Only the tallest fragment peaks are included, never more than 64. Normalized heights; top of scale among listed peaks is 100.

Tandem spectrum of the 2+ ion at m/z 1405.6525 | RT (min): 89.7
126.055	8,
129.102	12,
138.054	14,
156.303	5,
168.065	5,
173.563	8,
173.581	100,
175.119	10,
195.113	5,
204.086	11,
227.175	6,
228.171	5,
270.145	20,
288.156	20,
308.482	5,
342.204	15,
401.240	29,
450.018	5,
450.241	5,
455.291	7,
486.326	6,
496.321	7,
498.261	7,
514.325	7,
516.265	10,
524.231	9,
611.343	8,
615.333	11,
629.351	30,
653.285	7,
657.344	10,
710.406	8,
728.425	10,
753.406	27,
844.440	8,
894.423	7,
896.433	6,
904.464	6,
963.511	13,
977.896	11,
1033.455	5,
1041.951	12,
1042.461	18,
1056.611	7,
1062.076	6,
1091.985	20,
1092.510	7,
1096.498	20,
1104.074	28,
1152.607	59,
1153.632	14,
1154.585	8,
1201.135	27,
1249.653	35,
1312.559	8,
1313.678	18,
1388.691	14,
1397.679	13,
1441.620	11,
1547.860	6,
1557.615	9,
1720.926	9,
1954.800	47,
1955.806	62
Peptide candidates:
1. SSILLDVKPWDDETDMAQLETC[Methylthio]VR (confidence 99%)
PTMs: methylthio (MMTS) blocking on C22
Formula: C119H192N30O42S3
Calculated mass: 2809.2973 Da
Precursor error: -2.4 ppm
Cleavages seen: 12 of 23
Protein: Elongation factor 1-delta (Eef1d, P57776)
Position in protein: 196-219
Order taken from the database: S1-I3, P9-D12, T14-D15, M16-A17, Q18-E20, T21-V23
Fragment matches:
126.055	8 = ?,
129.102	12 = ?,
138.054	14 = ?,
156.303	5 = ?,
168.065	5 = ?,
173.563	8 = ?,
173.581	100 = ?,
175.119	10 = y1,
195.113	5 = ?,
204.086	11 = ?,
227.175	6 = ?,
228.171	5 = ?,
270.145	20 = b3-H2O,
288.156	20 = b3,
308.482	5 = ?,
342.204	15 = internal LLD,
401.240	29 = b4,
450.018	5 = ?,
450.241	5 = ?,
455.291	7 = ?,
486.326	6 = a5,
496.321	7 = ?,
498.261	7 = ?,
514.325	7 = b5,
516.265	10 = ?,
524.231	9 = y4,
611.343	8 = b6-H2O,
615.333	11 = ?,
629.351	30 = b6,
653.285	7 = ?,
657.344	10 = ?,
710.406	8 = b7-H2O,
728.425	10 = b7,
753.406	27 = ?,
844.440	8 = ?,
894.423	7 = y7,
896.433	6 = ?,
904.464	6 = ?,
963.511	13 = ?,
977.896	11 = y16++,
1033.455	5 = ?,
1041.951	12 = y17++,
1042.461	18 = y17++ 13C,
1056.611	7 = ?,
1062.076	6 = ?,
1091.985	20 = ?,
1092.510	7 = ?,
1096.498	20 = y9,
1104.074	28 = ?,
1152.607	59 = ?,
1153.632	14 = ?,
1154.585	8 = ?,
1201.135	27 = ?,
1249.653	35 = ?,
1312.559	8 = y11,
1313.678	18 = ?,
1388.691	14 = ?,
1397.679	13 = ?,
1441.620	11 = y12,
1547.860	6 = ?,
1557.615	9 = ?,
1720.926	9 = ?,
1954.800	47 = y16,
1955.806	62 = y16 13C

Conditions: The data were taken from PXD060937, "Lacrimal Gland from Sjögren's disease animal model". The sample analysed here came from Mus musculus. Protease: trypsin. Instrument = Orbitrap Fusion ETD; fragmentation = HCD.